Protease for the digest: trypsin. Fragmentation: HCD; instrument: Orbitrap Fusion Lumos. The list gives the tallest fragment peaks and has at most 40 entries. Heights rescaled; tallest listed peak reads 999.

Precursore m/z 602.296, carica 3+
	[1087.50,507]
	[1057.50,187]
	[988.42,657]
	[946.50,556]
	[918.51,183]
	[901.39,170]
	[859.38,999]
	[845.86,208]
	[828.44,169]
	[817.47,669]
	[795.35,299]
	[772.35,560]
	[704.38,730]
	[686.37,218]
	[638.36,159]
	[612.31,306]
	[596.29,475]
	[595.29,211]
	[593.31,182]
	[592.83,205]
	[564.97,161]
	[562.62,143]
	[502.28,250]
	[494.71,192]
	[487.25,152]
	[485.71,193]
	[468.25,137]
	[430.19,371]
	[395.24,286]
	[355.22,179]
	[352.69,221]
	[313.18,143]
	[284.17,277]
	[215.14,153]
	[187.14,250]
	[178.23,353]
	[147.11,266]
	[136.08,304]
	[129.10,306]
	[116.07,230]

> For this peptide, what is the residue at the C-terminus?
K = lysine.

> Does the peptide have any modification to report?
Yes. Modification list: carbamidomethylation on C10.

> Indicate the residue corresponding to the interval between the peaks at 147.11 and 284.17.
The gap equals 137.06 and corresponds to histidine (H), which has a residue mass of 137.06.

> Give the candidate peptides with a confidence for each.
GLRFETLESC[Carbamidomethyl]QEAHK
Assignment confidence: 99%

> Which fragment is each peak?
mz,ion
129.10,y1-H2O
147.11,y1
187.14,internal-TL-CO
215.14,internal-TL
284.17,y2
352.69,b6²⁺
355.22,y3
430.19,y7²⁺
485.71,y8-H2O²⁺
494.71,y8²⁺
595.29,y5-NH3
596.29,precursor-H2O³⁺
612.31,y5
686.37,b6-H2O
704.38,b6
772.35,y6
817.47,b7
859.38,y7
918.51,a8
946.50,b8
988.42,y8

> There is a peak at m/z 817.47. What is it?
Identity of m/z 817.47: b7 - the first 7 residues (GLRFETL), charge 1+.

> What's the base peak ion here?
That's y7 at m/z 859.38, in other words the last 7 residues (SCQEAHK), charge 1+.